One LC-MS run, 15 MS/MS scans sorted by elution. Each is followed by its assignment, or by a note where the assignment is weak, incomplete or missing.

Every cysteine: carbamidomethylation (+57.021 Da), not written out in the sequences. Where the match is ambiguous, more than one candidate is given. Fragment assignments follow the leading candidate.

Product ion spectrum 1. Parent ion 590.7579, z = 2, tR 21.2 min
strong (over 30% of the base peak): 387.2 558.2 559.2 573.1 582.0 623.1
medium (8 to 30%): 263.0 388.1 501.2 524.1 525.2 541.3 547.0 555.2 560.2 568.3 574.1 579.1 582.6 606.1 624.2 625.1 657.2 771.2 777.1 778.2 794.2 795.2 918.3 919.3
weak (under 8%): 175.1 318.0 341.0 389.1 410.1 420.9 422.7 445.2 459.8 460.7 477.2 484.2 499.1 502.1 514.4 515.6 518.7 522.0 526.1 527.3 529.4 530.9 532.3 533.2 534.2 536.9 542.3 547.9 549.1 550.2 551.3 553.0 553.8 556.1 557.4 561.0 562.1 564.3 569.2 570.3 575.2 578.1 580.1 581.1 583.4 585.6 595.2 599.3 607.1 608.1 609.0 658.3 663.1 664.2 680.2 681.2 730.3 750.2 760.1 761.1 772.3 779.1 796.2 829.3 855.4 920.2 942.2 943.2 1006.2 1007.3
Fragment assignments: 558.2: y5+ | 387.2: y3+ | 559.2: y5+ isotope | 623.1: b5+ | 582.0: p-H2O++ | 794.2: b7+ | 606.1: b5-NH3+ | 918.3: y8+ | 541.3: y9++ | 777.1: b7-NH3+ | 501.2: y4+ | 795.2: b7+ isotope | 582.6: p-NH3++ | 388.1: y3+ isotope | 771.2: y7+ | 778.2: b7-NH3+ isotope | 524.1: b4+ | 657.2: y6+ | 263.0: b2+ | 680.2: b6+ | 607.1: b5-NH3+ isotope | 772.3: y7+ isotope | 663.1: b6-NH3+ | 410.1: b3+ | 658.3: y6+ isotope | 681.2: b6+ isotope | 484.2: y4-NH3+ | 175.1: y1+
Putative peptide: VM(+31.99)M(+15.99)NVGNPDR (high)
Share of listed intensity explained: 55%
Measured neutral mass: 1179.501 Da

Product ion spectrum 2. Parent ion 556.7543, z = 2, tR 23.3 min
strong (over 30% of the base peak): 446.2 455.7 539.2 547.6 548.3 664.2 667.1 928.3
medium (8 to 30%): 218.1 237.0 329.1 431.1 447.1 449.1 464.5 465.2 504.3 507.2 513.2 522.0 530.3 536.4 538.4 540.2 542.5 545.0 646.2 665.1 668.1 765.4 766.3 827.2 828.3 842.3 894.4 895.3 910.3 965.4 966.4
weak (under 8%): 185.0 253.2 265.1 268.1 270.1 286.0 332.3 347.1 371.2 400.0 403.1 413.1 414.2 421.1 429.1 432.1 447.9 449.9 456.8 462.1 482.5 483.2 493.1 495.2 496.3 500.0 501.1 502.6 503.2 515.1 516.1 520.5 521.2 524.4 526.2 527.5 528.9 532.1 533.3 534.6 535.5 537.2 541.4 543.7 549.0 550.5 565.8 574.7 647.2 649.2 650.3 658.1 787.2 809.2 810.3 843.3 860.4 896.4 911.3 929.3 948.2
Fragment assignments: 547.6: p-H2O++ | 446.2: y4+ | 455.7: y7-H2O++ | 667.1: b5+ | 664.2: y5+ | 928.3: y7+ | 827.2: y6+ | 464.5: y7++ | 513.2: y8++ | 646.2: y5-H2O+ | 447.1: y4+ isotope | 668.1: b5+ isotope | 431.1: b4-H2O+ | 449.1: b4+ | 504.3: y8-H2O++ | 665.1: y5+ isotope | 910.3: y7-H2O+ | 218.1: y2+ | 828.3: y6+ isotope | 929.3: y7+ isotope | 429.1: y4-NH3+ | 421.1: a4+ | 185.0: b2+ | 649.2: b5-H2O+ | 286.0: b3+ | 268.1: b3-H2O+ | 449.9: b4+ isotope | 432.1: b4-H2O+ isotope | 948.2: b8-H2O+
Putative peptide: SPTYW(+31.99)NNAK (high)
Share of listed intensity explained: 54%
Measured neutral mass: 1111.494 Da

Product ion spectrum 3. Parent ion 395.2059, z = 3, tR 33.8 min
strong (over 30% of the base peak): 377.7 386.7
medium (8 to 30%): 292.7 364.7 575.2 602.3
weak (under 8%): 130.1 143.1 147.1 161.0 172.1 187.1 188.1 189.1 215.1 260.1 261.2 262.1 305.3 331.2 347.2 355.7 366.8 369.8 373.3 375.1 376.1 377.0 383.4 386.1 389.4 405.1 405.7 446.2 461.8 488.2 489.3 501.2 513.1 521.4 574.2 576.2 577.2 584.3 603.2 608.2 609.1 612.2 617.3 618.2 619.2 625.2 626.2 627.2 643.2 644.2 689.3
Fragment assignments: no ion series assigned
Putative peptide: no confident match
Measured neutral mass: 1182.596 Da

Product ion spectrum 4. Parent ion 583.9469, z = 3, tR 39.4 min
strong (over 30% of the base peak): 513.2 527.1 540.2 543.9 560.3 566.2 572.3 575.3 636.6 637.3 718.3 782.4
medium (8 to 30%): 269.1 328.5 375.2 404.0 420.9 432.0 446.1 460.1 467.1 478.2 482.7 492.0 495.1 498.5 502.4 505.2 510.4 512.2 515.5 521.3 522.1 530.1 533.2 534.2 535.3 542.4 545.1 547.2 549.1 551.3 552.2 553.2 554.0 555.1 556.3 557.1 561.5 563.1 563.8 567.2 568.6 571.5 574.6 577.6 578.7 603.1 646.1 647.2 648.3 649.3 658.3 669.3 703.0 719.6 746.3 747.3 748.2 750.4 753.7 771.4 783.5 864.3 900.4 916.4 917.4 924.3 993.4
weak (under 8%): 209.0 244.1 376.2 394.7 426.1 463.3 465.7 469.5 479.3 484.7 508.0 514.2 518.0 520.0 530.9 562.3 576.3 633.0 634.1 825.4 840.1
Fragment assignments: 718.3: y13++ | 782.4: y15++ | 543.9: y10++ | 636.6: y12++ | 527.1: y5+ | 560.3: y16+++ | 515.5: y9++ | 478.2: b5+ | 492.0: b10++ | 840.1: y16++ | 244.1: b3+
Putative peptide: ADGAM(+31.99)DAGNM(+15.99)LKPALAR (high)
Share of listed intensity explained: 23%
Measured neutral mass: 1748.819 Da

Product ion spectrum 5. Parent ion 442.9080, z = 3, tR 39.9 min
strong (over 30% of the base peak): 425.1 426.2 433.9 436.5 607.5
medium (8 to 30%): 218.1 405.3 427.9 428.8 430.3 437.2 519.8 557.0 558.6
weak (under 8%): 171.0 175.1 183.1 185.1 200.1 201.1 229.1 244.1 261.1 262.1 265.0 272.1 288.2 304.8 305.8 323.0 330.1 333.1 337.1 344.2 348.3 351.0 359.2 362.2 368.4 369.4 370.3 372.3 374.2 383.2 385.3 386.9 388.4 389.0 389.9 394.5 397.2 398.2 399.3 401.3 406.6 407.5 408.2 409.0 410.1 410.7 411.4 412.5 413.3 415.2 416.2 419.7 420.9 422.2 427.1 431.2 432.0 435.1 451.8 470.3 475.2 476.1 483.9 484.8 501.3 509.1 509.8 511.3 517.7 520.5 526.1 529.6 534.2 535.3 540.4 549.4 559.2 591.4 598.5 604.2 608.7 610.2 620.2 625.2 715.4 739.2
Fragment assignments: 607.5: y10++ | 405.3: y10+++ | 437.2: p-H2O+++ | 558.6: y9++ | 475.2: y4+ | 476.1: y4+ isotope
Putative peptide: IPVHM(+31.99)IETINK (high)
Share of listed intensity explained: 26%
Measured neutral mass: 1325.702 Da

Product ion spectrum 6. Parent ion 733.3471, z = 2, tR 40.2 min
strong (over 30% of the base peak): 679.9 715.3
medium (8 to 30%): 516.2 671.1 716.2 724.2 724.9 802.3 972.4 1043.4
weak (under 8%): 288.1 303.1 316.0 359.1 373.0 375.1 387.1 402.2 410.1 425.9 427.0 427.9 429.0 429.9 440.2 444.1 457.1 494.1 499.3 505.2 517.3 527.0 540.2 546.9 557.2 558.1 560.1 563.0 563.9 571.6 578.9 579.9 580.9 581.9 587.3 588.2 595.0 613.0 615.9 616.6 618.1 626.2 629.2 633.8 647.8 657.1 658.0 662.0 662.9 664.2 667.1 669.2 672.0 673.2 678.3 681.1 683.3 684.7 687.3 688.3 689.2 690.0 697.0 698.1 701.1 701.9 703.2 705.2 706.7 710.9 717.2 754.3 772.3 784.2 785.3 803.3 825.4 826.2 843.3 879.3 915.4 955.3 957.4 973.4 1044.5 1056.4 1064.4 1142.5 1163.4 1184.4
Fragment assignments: 1043.4: y10+ | 802.3: y7+ | 972.4: y9+ | 516.2: y4+ | 724.2: p-H2O++ | 688.3: y6+ | 973.4: y9+ isotope | 587.3: y5+ | 1044.5: y10+ isotope | 689.2: y6+ isotope | 915.4: y8+ | 303.1: y2+ | 402.2: y3+ | 803.3: y7+ isotope | 494.1: b4+ | 517.3: y4+ isotope | 588.2: y5+ isotope
Putative peptide: M(+31.99)CVAGLNTANVQR (high)
Share of listed intensity explained: 23%
Measured neutral mass: 1464.680 Da

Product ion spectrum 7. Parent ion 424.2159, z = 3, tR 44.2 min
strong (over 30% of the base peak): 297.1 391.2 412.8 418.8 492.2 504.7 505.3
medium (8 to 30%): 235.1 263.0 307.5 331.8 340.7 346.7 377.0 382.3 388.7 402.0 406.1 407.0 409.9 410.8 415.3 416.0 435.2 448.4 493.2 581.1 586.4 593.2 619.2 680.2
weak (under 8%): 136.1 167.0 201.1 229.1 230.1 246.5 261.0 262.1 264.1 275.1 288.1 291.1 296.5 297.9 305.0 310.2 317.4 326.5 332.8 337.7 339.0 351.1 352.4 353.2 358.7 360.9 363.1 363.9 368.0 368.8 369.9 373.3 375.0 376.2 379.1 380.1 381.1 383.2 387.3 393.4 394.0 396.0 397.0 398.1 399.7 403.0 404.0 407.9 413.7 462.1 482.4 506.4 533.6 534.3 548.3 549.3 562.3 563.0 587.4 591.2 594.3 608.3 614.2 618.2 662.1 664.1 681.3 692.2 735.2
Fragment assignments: 412.8: b7++ | 504.7: y9++ | 391.2: y10+++ | 235.1: a2+ | 586.4: y10++ | 448.4: y8++ | 263.0: b2+ | 619.2: y6+ | 136.1: immonium Y
Putative peptide: VYIFEN(+0.98)GGDKK (very low)
Measured neutral mass: 1269.626 Da

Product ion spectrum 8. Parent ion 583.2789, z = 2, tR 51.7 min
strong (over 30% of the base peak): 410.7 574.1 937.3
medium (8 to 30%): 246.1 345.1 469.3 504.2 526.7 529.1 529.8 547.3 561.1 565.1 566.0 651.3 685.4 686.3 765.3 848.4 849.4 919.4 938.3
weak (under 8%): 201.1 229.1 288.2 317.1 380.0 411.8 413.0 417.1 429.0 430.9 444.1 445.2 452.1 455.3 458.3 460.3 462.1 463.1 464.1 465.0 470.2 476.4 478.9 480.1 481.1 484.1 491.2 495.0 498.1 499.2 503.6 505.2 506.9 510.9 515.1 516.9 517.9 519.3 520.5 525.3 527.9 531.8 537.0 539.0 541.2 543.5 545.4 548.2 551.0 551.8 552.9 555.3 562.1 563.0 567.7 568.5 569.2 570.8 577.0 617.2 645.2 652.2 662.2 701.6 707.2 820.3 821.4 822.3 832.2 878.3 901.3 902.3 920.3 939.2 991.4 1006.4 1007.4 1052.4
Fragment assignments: 574.1: p-H2O++ | 937.3: y8+ | 504.2: y4+ | 526.7: y9++ | 469.3: y8++ | 938.3: y8+ isotope | 651.3: y5+ | 919.4: y8-H2O+ | 765.3: y6+ | 288.2: y2+ | 229.1: b2+ | 417.1: y3+ | 662.2: b6+ | 505.2: y4+ isotope | 1052.4: y9+ | 822.3: y7+ | 991.4: b9+ | 645.2: b6-NH3+ | 652.2: y5+ isotope | 878.3: b8+ | 515.1: b5+ | 201.1: a2+
Putative peptide: LDN(+0.98)GNFSELR (very high)
Share of listed intensity explained: 40%
Measured neutral mass: 1164.543 Da

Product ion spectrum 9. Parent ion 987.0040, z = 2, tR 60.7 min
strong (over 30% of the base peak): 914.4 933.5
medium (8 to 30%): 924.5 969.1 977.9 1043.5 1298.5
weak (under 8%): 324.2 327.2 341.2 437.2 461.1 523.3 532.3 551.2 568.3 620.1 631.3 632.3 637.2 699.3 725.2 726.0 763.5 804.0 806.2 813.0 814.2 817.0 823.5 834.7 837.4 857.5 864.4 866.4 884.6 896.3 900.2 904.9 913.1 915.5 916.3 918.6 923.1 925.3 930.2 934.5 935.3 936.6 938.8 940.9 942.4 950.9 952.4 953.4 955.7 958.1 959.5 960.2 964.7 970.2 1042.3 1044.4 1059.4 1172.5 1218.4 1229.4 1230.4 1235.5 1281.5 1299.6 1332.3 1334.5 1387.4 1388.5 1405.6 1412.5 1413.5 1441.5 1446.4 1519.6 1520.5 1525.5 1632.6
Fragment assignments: no ion series assigned
Putative peptide: no confident match
Measured neutral mass: 1971.993 Da

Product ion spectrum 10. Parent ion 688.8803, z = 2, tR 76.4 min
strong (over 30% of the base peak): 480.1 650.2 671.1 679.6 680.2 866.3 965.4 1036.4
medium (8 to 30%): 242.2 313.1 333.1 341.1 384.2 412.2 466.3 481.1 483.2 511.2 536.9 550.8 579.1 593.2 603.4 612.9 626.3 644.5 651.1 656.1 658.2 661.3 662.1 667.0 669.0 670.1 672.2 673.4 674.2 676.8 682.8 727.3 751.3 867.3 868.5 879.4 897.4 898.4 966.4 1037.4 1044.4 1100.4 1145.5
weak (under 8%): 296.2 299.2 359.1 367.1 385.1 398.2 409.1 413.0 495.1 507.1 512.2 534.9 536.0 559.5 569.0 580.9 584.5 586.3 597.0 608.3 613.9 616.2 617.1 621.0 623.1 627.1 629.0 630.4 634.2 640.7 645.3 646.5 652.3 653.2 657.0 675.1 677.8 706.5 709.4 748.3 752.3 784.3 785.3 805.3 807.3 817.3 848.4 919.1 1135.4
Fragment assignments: 866.3: y8+ | 965.4: y9+ | 1036.4: y10+ | 679.6: p-H2O++ | 480.1: y4+ | 650.2: y6+ | 511.2: b6+ | 751.3: y7+ | 867.3: y8+ isotope | 1037.4: y10+ isotope | 626.3: b7+ | 966.4: y9+ isotope | 897.4: b10+ | 412.2: b5+ | 341.1: b4+ | 727.3: b8+ | 879.4: b10-H2O+ | 313.1: a4+ | 384.2: a5+ | 593.2: y5+ | 333.1: y3+ | 483.2: y9++ or a6+ | 898.4: b10+ isotope | 651.1: y6+ isotope | 1044.4: b11+ | 1145.5: b12+ | 242.2: b3+ | 481.1: y4+ isotope | 627.1: b7+ isotope | 512.2: b6+ isotope | 752.3: y7+ isotope | 608.3: b7-H2O+ | 784.3: b9+ | 709.4: b8-H2O+ | 848.4: y8-H2O+ | 413.0: b5+ isotope
Putative peptide: LGAVAVDTGIFTGR (very high)
Share of listed intensity explained: 56%
Measured neutral mass: 1375.746 Da
Termini: one end was not made by the enzyme

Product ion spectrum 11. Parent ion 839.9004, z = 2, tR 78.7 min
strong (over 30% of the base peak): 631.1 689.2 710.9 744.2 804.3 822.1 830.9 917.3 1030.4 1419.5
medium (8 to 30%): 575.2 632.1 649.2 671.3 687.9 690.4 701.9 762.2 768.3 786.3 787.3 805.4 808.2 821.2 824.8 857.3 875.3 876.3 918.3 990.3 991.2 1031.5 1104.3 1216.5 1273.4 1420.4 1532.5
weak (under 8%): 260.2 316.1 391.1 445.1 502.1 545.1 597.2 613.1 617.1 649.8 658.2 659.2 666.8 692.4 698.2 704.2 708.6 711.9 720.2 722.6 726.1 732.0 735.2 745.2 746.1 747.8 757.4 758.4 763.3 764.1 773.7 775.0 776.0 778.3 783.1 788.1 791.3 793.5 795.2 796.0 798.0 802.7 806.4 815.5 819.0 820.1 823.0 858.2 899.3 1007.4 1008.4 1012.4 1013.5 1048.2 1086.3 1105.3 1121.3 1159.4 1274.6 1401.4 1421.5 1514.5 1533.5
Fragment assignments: 804.3: y7+ | 830.9: p-H2O++ | 917.3: y8+ | 710.9: y13++ | 1419.5: b13+ | 689.2: y6+ | 744.2: b7-H2O+ | 1030.4: y9+ | 631.1: b6-H2O+ | 857.3: b8-H2O+ | 805.4: y7+ isotope | 875.3: b8+ | 1420.4: b13+ isotope | 786.3: y7-H2O+ | 990.3: b9+ | 762.2: b7+ | 701.9: y13-H2O++ | 918.3: y8+ isotope | 1273.4: y12+ | 1031.5: y9+ isotope | 575.2: y4+ | 1532.5: b14+ | 1216.5: y11+ | 1104.3: b11+ | 649.2: b6+ | 876.3: b8+ isotope | 787.3: y7-H2O+ isotope | 690.4: y6+ isotope | 991.2: b9+ isotope | 260.2: y2+ | 1533.5: b14+ isotope | 1274.6: y12+ isotope | 502.1: b5-H2O+ | 763.3: b7+ isotope | 1012.4: y9-H2O+ | 745.2: b7-H2O+ isotope | 899.3: y8-H2O+ | 1514.5: b14-H2O+ | 858.2: b8-H2O+ isotope | 1086.3: b11-H2O+ | 1105.3: b11+ isotope | 445.1: b4-H2O+ | 1401.4: b13-H2O+
Putative peptide: EEFGGELIDGGPW(+31.99)LK (high)
Share of listed intensity explained: 68%
Measured neutral mass: 1677.786 Da

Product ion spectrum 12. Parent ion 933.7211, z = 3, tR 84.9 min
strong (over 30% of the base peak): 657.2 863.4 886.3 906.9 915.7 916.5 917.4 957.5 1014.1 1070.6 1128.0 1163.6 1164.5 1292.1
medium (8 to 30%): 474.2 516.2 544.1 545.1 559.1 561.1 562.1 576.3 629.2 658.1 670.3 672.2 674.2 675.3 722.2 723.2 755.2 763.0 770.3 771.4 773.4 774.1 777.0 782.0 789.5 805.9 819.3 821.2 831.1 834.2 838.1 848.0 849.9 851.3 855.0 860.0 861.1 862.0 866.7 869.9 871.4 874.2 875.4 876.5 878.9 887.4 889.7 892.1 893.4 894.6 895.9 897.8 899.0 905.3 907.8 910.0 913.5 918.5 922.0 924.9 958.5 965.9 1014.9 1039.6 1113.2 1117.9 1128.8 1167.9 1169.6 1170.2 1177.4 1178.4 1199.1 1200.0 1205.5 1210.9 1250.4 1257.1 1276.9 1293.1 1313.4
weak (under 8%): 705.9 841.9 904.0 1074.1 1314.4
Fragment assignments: 957.5: y16++ | 1014.1: y17++ | 1128.0: y19++ | 1292.1: y23++ | 1163.6: y20++ | 906.9: y15++ | 657.2: y11++ | 863.4: y14++ | 886.3: b9+ | 1070.6: y18++ | 805.9: y13++ | 1039.6: b19++ | 1199.1: y21++ | 1313.4: y11+ or b24++ | 887.4: b9+ isotope | 851.3: y7+ | 773.4: b8+ | 1169.6: b21++ | 474.2: b5+
Putative peptide: TDADAADLITSDCDPYDSEFITGER + a sodium ion in place of a proton (+21.982 Da) (site open) (high)
Measured neutral mass: 2798.141 Da

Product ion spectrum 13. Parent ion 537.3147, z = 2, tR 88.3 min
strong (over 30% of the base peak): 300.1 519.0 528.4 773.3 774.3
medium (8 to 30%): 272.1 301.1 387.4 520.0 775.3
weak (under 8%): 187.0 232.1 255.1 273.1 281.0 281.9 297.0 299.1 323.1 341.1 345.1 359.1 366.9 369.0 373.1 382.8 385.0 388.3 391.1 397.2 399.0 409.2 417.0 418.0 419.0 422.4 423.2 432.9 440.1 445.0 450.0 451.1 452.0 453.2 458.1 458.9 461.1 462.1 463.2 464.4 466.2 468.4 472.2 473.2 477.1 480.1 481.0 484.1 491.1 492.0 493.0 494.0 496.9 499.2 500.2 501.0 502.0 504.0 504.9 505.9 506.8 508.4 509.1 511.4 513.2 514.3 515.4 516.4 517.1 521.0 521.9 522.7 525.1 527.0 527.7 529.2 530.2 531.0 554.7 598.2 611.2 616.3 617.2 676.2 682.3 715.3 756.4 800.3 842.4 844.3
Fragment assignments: 773.3: y7+ | 774.3: y7+ isotope | 300.1: b2+ | 387.4: y7++ | 272.1: a2+ | 391.1: y3+ | 397.2: b3+ | 682.3: b6+
Putative peptide: LWPTIAPFK selected as M+1 (moderate)
Measured neutral mass: 1072.615 Da (M+1 peak)

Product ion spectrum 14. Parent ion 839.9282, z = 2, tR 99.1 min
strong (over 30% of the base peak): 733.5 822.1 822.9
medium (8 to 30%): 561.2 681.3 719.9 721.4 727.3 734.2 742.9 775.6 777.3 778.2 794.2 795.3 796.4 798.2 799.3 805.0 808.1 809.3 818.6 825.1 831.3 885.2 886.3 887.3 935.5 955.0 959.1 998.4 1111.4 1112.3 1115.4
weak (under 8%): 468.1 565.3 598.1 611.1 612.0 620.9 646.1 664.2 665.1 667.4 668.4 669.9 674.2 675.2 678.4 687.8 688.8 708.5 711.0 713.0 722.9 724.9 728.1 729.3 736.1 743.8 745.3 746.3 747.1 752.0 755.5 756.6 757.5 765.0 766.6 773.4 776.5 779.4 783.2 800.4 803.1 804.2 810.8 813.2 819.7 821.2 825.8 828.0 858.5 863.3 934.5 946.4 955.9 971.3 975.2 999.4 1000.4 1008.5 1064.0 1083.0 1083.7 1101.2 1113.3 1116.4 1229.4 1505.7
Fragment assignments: 733.5: y13++ | 794.2: b8+ | 885.2: y7+ | 998.4: y8+ | 1111.4: y9+ | 727.3: y5+ | 795.3: b8+ isotope | 886.3: y7+ isotope | 798.2: y6+ | 777.3: b8-NH3+ | 935.5: b10-NH3+ | 1112.3: y9+ isotope | 681.3: b7+ | 999.4: y8+ isotope | 598.1: y4+ | 664.2: b7-NH3+ | 934.5: b10-H2O+ | 728.1: y5+ isotope | 863.3: b9-H2O+
Putative peptide: VNPGSIILSAEM(+15.99)M(+31.99)LR (high)
Share of listed intensity explained: 33%
Measured neutral mass: 1677.842 Da

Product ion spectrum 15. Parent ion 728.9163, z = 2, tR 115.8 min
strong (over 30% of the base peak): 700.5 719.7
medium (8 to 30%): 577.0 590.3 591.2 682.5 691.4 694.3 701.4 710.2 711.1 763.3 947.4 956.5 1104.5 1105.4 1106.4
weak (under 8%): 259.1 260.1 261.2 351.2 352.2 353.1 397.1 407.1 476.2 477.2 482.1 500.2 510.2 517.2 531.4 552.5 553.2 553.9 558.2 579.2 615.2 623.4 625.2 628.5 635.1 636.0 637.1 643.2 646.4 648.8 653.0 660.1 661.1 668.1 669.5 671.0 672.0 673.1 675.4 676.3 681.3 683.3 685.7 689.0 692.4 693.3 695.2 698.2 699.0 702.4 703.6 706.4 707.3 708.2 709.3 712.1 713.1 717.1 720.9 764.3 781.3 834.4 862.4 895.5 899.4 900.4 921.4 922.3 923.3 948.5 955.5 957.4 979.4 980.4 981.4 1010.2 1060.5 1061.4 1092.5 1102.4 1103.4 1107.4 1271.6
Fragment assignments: no ion series assigned
Putative peptide: unidentified
Measured neutral mass: 1455.818 Da

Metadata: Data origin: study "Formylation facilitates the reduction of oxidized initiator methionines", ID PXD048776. The biological material was derived from Escherichia coli. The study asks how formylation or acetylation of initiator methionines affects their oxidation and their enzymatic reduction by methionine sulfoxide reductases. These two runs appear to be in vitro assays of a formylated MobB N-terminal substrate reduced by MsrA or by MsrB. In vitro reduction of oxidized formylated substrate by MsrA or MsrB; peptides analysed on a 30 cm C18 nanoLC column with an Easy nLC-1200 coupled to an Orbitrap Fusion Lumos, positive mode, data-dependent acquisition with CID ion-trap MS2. Recorded for this sample: method: C18 nanoLC, Orbitrap Fusion Lumos, positive mode, DDA CID. The proteins underwent trypsin digestion. Tandem mass spectra were obtained by CID. Fragment masses are of low resolution, good to about 0.5 m/z.